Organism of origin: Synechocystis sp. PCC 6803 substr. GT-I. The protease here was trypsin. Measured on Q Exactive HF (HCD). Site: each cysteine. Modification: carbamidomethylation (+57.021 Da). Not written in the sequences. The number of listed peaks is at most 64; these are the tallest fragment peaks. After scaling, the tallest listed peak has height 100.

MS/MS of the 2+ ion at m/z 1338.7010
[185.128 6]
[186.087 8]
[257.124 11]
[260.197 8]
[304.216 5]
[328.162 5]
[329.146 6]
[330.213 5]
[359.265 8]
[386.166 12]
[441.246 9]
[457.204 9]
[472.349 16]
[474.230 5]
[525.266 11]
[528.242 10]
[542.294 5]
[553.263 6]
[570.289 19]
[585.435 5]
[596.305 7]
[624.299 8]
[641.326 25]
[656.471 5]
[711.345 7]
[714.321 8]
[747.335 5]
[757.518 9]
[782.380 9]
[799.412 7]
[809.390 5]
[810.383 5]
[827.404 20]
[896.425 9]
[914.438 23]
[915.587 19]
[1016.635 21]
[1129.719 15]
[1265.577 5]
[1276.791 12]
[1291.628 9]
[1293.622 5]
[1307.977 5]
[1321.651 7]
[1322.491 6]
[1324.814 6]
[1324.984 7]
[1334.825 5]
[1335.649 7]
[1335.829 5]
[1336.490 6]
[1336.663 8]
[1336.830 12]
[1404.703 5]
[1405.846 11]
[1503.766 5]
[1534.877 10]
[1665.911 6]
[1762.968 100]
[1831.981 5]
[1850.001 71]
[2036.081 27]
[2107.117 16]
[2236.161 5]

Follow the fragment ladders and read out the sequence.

The precursor appears at m/z 1338.7010 with charge 2+; its neutral mass is 2675.387 Da.

From a start of water plus a proton (19.018), the y ions read from the C-terminal end:
y2 260.197: +241.179 = possibly K + L/I (order not shown)
y3 359.265: +99.068 = V
y4 472.349: +113.084 = L/I
y5 585.435: +113.086 = L/I
y6 656.471: +71.036 = A
y7 757.518: +101.047 = T
y9 915.587: +158.069 = possibly A + S, or G + T (order not shown)
y10 1016.635: +101.048 = T
y11 1129.719: +113.084 = L/I
y12 1276.791: +147.072 = F
y14 1534.877: +258.086 = a gap consistent with E + E
y15 1665.911: +131.034 = M
y16 1762.968: +97.057 = P
y17 1850.001: +87.033 = S
y18 2036.081: +186.080 = W
y19 2107.117: +71.036 = A
y20 2236.161: +129.044 = E
MH+ - last y ion: 440.23 = a stretch of undetermined residues

Take a proton (1.007) as the start and read the b series from the N-terminus:
b2 185.128: +184.121 = possibly A + L/I (order not shown)
b 441.246: +256.118 = a gap consistent with Q + Q
b 570.289: +129.043 = E
b 641.326: +71.037 = A
b 827.404: +186.078 = W
b 914.438: +87.034 = S

Reading, N- to C-terminus: <184.121><256.118>EAWSPM<258.086>FLT<158.069>TALLV<241.179> (unresolved stretches are given as masses). Each L may be isoleucine.

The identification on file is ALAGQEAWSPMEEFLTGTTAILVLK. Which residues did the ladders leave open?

The gap of 184.121 is AL, calculated 184.121.
The gap of 256.118 is AGQ, calculated 256.117.
The gap of 258.086 is EE, calculated 258.085.
The gap of 158.069 is GT, calculated 158.069.
The gap of 241.179 is LK, calculated 241.179.
Total: 2675.388 Da calculated, 2675.387 Da from the precursor.

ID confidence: firm
Marked peaks:
1762.968  y16
1850.001  y17
2036.081  y18
641.326  b7
914.438  b9
1016.635  y10
827.404  b8
570.289  b6
915.587  y9
472.349  y4
2107.117  y19
1129.719  y11
1276.791  y12
386.166  AGQE internal
257.124  AGQ internal
1534.877  y14
757.518  y7
896.425  b9-H2O
441.246  b5
359.265  y3
624.299  b7-NH3
186.087  GQ internal
260.197  y2
799.412  a8
1665.911  y15
329.146  QEA internal
553.263  b6-NH3
185.128  b2
656.471  y6
2236.161  y20
585.435  y5
747.335  PMEEFL internal
810.383  b8-NH3
809.390  b8-H2O
1831.981  y17-H2O
542.294  a6